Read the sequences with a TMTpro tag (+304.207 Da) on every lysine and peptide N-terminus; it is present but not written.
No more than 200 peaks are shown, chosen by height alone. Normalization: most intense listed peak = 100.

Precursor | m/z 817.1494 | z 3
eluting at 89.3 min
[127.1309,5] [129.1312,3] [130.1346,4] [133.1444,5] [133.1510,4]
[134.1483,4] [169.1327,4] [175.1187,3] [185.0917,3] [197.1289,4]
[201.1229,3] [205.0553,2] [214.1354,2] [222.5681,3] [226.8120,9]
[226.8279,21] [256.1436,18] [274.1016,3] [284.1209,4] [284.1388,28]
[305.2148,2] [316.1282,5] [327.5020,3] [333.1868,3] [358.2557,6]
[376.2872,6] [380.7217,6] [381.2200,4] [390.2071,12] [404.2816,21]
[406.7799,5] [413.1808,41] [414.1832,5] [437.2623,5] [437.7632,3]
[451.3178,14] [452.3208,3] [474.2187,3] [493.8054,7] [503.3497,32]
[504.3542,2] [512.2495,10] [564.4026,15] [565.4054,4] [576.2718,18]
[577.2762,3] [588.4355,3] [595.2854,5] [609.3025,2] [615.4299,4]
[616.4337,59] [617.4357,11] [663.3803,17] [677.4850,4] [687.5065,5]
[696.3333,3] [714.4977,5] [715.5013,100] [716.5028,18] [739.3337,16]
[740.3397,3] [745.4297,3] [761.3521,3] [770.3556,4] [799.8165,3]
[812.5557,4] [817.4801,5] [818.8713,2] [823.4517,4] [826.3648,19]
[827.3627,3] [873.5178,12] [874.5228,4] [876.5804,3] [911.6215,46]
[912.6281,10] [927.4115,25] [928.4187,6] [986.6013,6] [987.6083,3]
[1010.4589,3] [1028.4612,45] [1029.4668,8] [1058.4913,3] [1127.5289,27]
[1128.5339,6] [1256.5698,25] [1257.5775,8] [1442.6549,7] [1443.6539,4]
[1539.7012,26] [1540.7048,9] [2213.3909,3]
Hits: {"MNLPILSSADVQAQLLK": "90%"}
Molecular formula: C97[13C]14H191N23[15N]4O31S; Theoretical neutral mass: 2448.4271 Da; Share of listed intensity explained: 12%; Bonds covered: 7 of 16; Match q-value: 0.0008; Organism: Bdellovibrio bacteriovorus; Measured neutral mass: 2448.426 Da
Matched peaks:
127.1309	reporter ion
129.1312	reporter ion
130.1346	reporter ion
133.1444	reporter ion
133.1510	reporter ion
134.1483	reporter ion
305.2148	intact tag
451.3178	y1
452.3208	y1 isotope
564.4026	y2
565.4054	y2 isotope
663.3803	b3
677.4850	y3
873.5178	b5
874.5228	b5 isotope
876.5804	y5
986.6013	b6
987.6083	b6 isotope
Probably co-isolated: VVLVPVPWEVTTSYGEGASR [z=3] - y1 175.1187, y3 333.1868, y4 390.2071, b2 503.3497, y6 576.2718, b3 616.4337, b4 715.5013, y7 739.3337, b5 812.5557, y8 826.3648, b6 911.6215, y9 927.4115, y10 1028.4612, y11 1127.5289, y12 1256.5698, y13 1442.6549, y14 1539.7012

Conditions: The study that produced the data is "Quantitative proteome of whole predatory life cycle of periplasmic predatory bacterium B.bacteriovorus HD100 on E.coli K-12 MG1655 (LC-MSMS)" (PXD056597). Species of origin: Bdellovibrio bacteriovorus HD100. The sample: strain: HD100 and K-12 MG1655; material: cell pellet; genotype: wild type; medium: Ca/HEPES buffer. The proteins underwent trypsin digestion. Recorded on Orbitrap Fusion Lumos.